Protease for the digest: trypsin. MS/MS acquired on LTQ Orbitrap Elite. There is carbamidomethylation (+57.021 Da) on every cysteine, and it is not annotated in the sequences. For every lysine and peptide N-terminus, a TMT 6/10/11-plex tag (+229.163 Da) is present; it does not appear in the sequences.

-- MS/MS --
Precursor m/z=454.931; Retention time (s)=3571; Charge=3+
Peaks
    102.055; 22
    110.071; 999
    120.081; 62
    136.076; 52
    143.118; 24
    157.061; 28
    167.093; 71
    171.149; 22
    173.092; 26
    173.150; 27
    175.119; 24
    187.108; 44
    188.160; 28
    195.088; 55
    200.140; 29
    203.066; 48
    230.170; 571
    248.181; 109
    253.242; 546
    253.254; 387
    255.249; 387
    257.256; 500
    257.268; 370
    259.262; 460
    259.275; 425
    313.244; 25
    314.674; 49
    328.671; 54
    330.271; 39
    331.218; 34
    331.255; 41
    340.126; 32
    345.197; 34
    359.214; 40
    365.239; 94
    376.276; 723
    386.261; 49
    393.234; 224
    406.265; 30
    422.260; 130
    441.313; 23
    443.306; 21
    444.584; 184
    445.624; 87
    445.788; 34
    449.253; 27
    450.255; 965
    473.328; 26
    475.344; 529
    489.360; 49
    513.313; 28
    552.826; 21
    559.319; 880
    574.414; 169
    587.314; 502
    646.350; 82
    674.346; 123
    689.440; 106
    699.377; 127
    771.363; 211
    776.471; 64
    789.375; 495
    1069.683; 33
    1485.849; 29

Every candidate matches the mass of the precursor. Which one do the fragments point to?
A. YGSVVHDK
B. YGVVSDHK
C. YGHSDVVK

The answer is C.

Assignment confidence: 99%
Peaks accounted for: 110.071 is H immonium, 136.076 is Y immonium, 167.093 is int GH-CO, 195.088 is int GH, 203.066 is int SD, 230.170 is whole tag, 328.671 is b4-H2O^2+, 340.126 is int HSD, 365.239 is a1, 376.276 is y1, 393.234 is b1, 422.260 is a2, 449.253 is parent-NH3^3+, 450.255 is b2, 475.344 is y2, 559.319 is a3, 574.414 is y3, 587.314 is b3, 646.350 is a4, 674.346 is b4, 689.440 is y4, 771.363 is b5-H2O, 776.471 is y5, 789.375 is b5